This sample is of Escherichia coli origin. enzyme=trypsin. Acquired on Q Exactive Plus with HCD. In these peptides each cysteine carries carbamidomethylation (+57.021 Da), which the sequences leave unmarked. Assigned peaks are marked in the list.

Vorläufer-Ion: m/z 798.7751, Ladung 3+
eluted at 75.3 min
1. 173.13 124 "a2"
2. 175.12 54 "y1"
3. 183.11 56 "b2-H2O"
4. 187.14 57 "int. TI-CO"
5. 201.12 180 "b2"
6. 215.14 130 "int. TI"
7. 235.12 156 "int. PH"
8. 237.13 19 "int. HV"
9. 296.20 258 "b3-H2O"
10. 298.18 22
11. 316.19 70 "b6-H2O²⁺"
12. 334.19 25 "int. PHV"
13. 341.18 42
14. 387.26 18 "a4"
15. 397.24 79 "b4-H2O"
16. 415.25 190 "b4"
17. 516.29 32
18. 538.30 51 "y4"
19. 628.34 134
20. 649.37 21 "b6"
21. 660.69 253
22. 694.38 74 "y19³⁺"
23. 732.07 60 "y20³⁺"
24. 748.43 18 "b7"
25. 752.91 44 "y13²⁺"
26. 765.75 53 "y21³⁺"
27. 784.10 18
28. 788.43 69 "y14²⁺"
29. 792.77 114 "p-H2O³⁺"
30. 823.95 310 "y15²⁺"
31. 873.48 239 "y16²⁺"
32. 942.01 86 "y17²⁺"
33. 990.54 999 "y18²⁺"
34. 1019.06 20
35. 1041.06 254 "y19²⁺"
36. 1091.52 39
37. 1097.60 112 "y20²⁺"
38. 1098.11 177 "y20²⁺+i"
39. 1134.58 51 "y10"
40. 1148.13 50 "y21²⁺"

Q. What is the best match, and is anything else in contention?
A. VTITPHVAAITRPAEAVEYISR
Confidence in the match: 0.99